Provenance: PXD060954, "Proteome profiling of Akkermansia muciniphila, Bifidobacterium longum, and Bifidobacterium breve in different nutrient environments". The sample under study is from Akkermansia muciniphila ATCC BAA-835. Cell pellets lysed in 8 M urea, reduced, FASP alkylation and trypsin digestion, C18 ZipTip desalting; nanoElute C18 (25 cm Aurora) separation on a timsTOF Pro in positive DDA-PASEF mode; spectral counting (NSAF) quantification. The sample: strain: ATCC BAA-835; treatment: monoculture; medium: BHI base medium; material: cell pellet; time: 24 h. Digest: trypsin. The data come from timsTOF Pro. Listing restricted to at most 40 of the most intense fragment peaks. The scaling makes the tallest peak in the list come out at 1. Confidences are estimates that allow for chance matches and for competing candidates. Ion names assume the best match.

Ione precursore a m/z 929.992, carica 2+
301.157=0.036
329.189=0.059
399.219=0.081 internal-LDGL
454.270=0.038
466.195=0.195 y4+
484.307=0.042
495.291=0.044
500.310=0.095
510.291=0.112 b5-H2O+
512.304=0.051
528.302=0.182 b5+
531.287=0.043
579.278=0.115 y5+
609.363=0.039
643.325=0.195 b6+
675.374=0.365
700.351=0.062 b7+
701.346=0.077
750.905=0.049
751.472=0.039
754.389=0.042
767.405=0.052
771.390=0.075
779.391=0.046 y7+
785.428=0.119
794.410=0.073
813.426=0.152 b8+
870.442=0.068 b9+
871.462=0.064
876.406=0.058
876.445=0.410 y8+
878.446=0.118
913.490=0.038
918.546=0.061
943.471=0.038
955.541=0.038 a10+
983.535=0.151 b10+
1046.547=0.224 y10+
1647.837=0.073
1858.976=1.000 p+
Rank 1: LVDSLDGLGLPSLIGM[+15.9949]DK, probability 0.99
Molecular formula: C81H139N19O28S | Calculated monoisotopic mass: 1857.9758 Da | Share of listed intensity explained: 63% | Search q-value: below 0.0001 | Taxon: Akkermansia muciniphila | Measured neutral mass: 1857.969 Da